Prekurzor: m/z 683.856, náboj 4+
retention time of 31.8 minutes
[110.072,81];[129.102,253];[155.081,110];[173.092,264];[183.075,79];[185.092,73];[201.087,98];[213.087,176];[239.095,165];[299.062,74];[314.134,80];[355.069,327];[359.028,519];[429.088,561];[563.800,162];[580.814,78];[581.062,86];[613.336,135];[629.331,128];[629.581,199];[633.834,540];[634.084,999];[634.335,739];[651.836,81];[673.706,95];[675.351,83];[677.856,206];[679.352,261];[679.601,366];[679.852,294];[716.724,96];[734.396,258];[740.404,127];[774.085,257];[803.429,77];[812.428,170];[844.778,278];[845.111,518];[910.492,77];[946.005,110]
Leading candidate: EAPDTAEKAKSHLEVPLEENVNRR [almost certain]
Chemical formula: C115H190N36O41; Theoretical neutral mass: 2731.3889 Da; Intensity explained: 68%; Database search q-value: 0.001; Measured neutral mass: 2731.395 Da; Stretches of unproven order: E1-A2, K10-H12, P16-R24
Assigned peaks: {"imm(H)": 110.072, "a2": 173.092, "b2-H2O": 183.075, "b2": 201.087, "internal-PDT": 314.134, "y9^2+": 563.800, "y10^2+": 613.336, "y22^4+": 633.834, "y22^4+ isotope": 634.084, "y22^4+ 2nd isotope": 634.335, "y17^3+": 673.706, "y11^2+": 677.856, "precursor-H2O^4+": 679.352, "precursor-NH3^4+": 679.601, "precursor-NH3^4+ isotope": 679.852, "y18^3+": 716.724, "y12^2+": 734.396, "y19^3+": 740.404, "y20^3+": 774.085, "y21^3+": 812.428, "y22^3+": 844.778, "y22^3+ isotope": 845.111, "y15^2+": 910.492, "y16^2+": 946.005}

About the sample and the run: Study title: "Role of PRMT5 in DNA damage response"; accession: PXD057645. Material from Homo sapiens was analysed. Peptides were generated by digestion with trypsin. Precursors were fragmented using HCD; instrument: Orbitrap Exploris 240.